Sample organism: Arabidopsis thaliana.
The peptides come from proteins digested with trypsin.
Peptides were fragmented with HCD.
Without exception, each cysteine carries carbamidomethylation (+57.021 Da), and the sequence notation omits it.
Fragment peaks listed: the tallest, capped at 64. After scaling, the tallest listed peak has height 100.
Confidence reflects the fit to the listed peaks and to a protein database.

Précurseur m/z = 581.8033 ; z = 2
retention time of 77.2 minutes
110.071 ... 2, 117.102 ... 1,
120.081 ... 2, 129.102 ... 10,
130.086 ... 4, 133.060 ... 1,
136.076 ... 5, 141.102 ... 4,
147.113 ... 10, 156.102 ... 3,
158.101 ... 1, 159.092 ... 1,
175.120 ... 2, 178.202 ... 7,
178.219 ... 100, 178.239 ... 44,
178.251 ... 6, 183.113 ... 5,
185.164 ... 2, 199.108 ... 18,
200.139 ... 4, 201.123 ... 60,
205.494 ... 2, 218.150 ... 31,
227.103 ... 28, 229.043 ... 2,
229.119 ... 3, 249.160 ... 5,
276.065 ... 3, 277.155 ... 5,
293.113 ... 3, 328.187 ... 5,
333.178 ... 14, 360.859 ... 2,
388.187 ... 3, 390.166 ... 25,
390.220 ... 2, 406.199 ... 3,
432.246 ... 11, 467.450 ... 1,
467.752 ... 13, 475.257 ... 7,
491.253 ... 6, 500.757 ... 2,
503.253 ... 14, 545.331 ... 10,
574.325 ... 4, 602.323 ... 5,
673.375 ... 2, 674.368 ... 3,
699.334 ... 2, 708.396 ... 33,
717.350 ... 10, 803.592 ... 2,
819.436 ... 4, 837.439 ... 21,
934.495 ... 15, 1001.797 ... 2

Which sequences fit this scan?
* DIPEYLVDAK [confident, 99%]

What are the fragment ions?
129.102	y1-H2O+
130.086	y1-NH3+
136.076	immonium Y
147.113	y1+
200.139	y2-H2O+
201.123	a2+
218.150	y2+
229.119	b2+
328.187	int. LVD
333.178	y3+
388.187	int. EYL-H2O
390.166	int. PEY
406.199	int. EYL
432.246	y4+
467.752	y8++
491.253	int. YLVD
503.253	int. IPEY
545.331	y5+
602.323	int. PEYLV
708.396	y6+
717.350	int. PEYLVD
819.436	y7-H2O+
837.439	y7+
934.495	y8+

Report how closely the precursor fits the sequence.
Theoretical m/z = 581.8032, thus error = +0.3 ppm.